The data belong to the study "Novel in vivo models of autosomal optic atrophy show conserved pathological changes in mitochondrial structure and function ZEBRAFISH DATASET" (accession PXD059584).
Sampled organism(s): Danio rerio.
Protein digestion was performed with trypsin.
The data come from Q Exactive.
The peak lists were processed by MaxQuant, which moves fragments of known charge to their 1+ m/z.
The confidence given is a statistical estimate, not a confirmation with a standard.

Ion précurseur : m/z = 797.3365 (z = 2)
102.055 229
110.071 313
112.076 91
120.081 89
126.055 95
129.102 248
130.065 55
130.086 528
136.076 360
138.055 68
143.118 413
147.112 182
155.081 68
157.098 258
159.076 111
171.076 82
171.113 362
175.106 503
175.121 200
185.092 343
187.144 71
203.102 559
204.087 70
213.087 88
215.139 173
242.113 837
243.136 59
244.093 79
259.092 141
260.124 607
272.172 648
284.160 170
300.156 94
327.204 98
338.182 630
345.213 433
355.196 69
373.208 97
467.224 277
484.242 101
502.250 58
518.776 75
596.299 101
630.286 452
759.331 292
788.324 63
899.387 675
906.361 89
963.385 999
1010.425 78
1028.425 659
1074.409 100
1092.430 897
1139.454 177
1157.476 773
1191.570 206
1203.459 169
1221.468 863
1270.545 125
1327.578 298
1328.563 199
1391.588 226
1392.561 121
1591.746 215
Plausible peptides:
1. TTGLEEGM(+15.99)EYEYR, confident
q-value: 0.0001 | Source protein: Titin isoform X1 (ttn.1, A0AC58GHJ4) | Protein's organism: Danio rerio | Precursor neutral mass: 1592.658 Da
Fragment assignments:
175.121 y1
338.182 y2
467.224 y3
630.286 y4
759.331 y5
906.361 y6
963.385 y7
1092.430 y8
1221.468 y9
1391.588 y11
203.102 b2
260.124 b3
373.208 b4
502.250 b5
899.387 y7-64
1028.425 y8-64
1074.409 y8-18
1157.476 y9-64
1203.459 y9-18
1327.578 y11-64
185.092 b2-18
242.113 b3-18
355.196 b4-18
484.242 b5-18
175.106 a2
345.213 a4
788.324 precursor-18(2+)
143.118 int. GL-28
159.076 int. TG
171.113 int. GL
215.139 int. LE-28
243.136 int. LE
259.092 int. EE
300.156 int. GLE
102.055 immonium E
136.076 immonium Y